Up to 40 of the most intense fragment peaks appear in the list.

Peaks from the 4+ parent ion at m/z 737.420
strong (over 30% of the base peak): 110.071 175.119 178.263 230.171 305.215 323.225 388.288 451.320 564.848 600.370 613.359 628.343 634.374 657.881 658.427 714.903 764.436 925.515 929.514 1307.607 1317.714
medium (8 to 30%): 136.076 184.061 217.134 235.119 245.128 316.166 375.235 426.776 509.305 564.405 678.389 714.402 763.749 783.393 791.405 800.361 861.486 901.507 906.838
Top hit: [TMTpro]-MLEK[TMTpro]DVC[Carbamidomethyl]EK[TMTpro]QDALVSLR - high
Intensity explained: 23% | Taxon: Mus musculus | Precursor neutral mass: 2945.651 Da
Peak identities: 175.119 y1 +R; 375.235 y3 +SL; 658.427 y6 +ALV; 901.507 y8 +QD; 861.486 y12²⁺; 678.389 b3 +[TMTpro]-MLE; 613.359 b5²⁺ +K[TMTpro]D; 763.749 b11³⁺; 305.215 tag ion

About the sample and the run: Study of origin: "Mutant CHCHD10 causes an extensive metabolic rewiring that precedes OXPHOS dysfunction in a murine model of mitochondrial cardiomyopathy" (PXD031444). This sample is of Mus musculus origin. Sample details: material: heart. Digested with trypsin. Precursors were fragmented using HCD; instrument: Orbitrap Fusion Lumos.